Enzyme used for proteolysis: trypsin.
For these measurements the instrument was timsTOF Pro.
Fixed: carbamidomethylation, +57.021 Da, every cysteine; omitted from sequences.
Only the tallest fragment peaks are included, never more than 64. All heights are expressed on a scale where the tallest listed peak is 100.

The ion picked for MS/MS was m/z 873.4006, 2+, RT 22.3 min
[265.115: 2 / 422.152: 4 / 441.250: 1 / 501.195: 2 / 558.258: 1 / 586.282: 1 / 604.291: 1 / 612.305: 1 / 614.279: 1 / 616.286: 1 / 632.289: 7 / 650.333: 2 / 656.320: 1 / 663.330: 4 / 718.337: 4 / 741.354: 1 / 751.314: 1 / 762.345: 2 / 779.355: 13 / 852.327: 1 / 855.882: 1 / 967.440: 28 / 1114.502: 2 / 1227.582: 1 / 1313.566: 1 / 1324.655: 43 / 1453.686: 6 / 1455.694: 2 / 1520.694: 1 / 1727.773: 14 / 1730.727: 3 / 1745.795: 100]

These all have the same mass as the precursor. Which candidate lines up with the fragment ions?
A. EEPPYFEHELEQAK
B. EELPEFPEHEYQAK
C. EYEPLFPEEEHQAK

Choose C, EYEPLFPEEEHQAK. How many b and y ions does each candidate match? 0 for A, 0 for B and 10 for C.

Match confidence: 99%
Assignments:
265.12,a(2)
422.15,b(3)
501.20,b(4)-H2O
604.29,a(5)
612.31,y(5)
614.28,b(5)-H2O
632.29,b(5)
718.34,y(12)-H2O++
741.35,y(6)
779.36,b(6)
967.44,y(8)
1114.50,y(9)
1227.58,y(10)
1324.66,y(11)
1453.69,y(12)
1745.80,precursor